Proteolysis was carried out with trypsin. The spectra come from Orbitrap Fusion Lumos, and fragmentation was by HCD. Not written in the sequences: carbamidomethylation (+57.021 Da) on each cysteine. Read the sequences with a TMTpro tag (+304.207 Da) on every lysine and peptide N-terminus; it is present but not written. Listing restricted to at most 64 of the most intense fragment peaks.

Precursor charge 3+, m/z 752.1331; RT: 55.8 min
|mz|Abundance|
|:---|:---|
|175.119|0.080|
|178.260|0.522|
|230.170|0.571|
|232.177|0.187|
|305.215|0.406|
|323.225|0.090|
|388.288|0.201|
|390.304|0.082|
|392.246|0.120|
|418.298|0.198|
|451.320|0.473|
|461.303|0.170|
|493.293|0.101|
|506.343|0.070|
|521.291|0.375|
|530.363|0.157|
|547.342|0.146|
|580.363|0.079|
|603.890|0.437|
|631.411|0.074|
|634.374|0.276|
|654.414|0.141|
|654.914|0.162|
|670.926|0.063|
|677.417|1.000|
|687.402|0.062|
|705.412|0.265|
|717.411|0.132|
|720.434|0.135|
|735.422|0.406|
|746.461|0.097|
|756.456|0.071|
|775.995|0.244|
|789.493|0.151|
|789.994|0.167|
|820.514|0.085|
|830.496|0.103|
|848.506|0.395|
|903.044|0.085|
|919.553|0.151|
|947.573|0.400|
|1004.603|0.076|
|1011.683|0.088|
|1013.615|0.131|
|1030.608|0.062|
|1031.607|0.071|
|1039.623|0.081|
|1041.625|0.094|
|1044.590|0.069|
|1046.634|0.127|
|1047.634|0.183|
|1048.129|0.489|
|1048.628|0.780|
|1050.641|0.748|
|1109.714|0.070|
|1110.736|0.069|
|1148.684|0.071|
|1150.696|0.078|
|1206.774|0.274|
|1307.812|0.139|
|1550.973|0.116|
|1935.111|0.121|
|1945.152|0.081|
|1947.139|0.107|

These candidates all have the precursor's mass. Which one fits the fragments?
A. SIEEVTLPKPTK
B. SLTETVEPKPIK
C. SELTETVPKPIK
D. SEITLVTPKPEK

Selected: D, SEITLVTPKPEK.

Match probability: 99%
Fragment matches: y1 = 451.320, y2 = 580.363, y3 = 677.417, y4 = 1109.714, y5 = 1206.774, y5++ = 603.890, y6 = 1307.812, y6++ = 654.414, b1 = 392.246, b2 = 521.291, b3 = 634.374, b4 = 735.422, b5 = 848.506, b6 = 947.573, b7 = 1048.628, b9++ = 789.493, b4-H2O = 717.411, b5-H2O = 830.496, b7-H2O = 1030.608, a2 = 493.293, a5 = 820.514, p-NH3+++ = 746.461, int. PK = 530.363, int. TPK = 631.411, int. PKPE = 756.456, intact tag = 305.215, y6++ iso1 = 654.914, b9++ iso1 = 789.994, b7-H2O iso1 = 1031.607
Likely interfering peptide: IEGTPLETVQKK/3 at m/z 752.47, with b2 = 547.342, b4 = 705.412, y3 = 1011.683, b7 = 1044.590, y8 = 1550.973